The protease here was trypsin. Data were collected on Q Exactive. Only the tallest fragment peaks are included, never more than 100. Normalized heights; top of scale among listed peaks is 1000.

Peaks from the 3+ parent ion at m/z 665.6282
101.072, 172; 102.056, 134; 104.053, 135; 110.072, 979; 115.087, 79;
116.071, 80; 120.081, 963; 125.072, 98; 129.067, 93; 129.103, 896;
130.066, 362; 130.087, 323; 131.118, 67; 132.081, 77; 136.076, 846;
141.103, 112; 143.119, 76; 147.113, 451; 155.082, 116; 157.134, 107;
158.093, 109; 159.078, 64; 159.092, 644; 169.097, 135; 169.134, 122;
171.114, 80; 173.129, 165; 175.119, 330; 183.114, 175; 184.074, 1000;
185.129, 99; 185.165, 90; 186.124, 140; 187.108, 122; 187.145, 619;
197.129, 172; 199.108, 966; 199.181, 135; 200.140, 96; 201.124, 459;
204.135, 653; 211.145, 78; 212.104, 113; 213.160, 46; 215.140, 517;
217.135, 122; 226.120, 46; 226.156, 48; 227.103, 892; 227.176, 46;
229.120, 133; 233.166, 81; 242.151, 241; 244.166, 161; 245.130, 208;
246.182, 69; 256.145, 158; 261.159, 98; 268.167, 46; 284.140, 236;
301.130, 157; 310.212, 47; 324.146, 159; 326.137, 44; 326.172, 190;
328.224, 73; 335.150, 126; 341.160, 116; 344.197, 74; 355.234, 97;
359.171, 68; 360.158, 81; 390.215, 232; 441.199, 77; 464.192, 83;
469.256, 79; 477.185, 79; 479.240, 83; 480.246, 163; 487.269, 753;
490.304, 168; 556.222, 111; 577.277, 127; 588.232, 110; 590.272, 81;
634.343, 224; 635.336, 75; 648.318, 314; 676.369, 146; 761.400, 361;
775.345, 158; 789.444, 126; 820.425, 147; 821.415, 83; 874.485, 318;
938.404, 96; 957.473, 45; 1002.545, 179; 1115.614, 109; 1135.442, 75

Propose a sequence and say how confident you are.
PEVDDDGFYHWFPWGK
Confidence: 99%
Competing matches: nothing close

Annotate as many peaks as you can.
102.056 (imm. E); 110.072 (imm. H); 120.081 (imm. F); 129.103 (y1-H2O); 130.087 (y1-NH3); 136.076 (imm. Y); 147.113 (y1); 159.092 (imm. W); 186.124 (y2-H2O); 187.108 (y2-NH3); 199.108 (a2); 201.124 (EV-CO internal); 204.135 (y2); 217.135 (FP-CO internal); 227.103 (b2); 229.120 (EV internal); 245.130 (FP internal); 256.145 (PW-CO internal); 284.140 (PW internal); 301.130 (YH internal); 324.146 (HW internal); 326.172 (b3); 341.160 (PWG internal); 390.215 (y3); 441.199 (b4); 469.256 (y4-H2O); 479.240 (y7²⁺); 487.269 (y4); 556.222 (b5); 588.232 (b10²⁺); 634.343 (y5); 820.425 (y6); 957.473 (y7)